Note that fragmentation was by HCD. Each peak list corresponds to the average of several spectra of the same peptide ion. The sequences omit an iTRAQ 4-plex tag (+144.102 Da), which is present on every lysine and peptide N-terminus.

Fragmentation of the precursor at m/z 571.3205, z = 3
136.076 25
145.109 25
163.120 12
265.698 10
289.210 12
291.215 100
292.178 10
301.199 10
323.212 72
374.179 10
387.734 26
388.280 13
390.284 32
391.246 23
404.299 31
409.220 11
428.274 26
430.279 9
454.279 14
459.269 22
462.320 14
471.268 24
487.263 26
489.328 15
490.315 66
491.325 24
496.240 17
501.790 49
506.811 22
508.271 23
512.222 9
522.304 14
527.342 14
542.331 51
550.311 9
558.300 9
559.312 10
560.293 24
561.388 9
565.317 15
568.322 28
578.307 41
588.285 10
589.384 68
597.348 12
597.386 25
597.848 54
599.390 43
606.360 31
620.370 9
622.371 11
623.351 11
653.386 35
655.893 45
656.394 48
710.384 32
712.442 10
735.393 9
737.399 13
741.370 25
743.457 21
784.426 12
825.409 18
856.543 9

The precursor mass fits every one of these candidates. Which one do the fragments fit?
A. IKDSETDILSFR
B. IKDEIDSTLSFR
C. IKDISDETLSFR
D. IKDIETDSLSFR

Option: B; peptide: IKDEIDSTLSFR. b and y ions matched to peaks: 4 for A, 9 for B, 5 for C and 5 for D.

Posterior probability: 0.99
Annotated peaks: 145.109 whole tag, 265.698 b_2 2+, 323.212 b_3 2+, 387.734 b_4 2+, 409.220 y_3, 501.790 b_6 2+, 522.304 y_4, 565.317 precursor-H2O 3+, 623.351 y_5, 710.384 y_6, 825.409 y_7